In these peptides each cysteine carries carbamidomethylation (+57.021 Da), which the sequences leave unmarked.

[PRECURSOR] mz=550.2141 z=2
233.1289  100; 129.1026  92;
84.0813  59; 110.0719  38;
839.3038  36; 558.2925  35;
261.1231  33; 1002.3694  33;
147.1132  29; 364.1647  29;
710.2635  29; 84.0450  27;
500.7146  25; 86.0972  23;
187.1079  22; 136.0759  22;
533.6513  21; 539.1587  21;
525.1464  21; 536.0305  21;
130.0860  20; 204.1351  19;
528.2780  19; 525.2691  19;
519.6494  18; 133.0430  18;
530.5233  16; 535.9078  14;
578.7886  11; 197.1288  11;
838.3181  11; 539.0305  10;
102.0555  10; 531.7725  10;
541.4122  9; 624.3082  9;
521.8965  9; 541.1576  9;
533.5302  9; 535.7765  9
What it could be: {"PYECGECGK": 0.75, "PYECN[Deamidated]ACGK": 0.05}
Labelled peaks for the leading candidate:
immonium E-H2O	84.0450
immonium K-NH3	84.0813
immonium E	102.0555
y1-H2O	129.1026
y1-NH3	130.0860
immonium C(cam)	133.0430
immonium Y	136.0759
y1	147.1132
y2-NH3	187.1079
y2	204.1351
a2	233.1289
b2	261.1231
y3	364.1647
y6	710.2635
y7	839.3038
y8	1002.3694

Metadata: Sampled organism(s): Homo sapiens. Sample conditions: strain: U2OS; treatment: hydroxyurea; time: 24 h; extract: His10-SUMO-2 conjugate purification (denaturing). Cleaved with trypsin. Tandem mass spectra were obtained by HCD.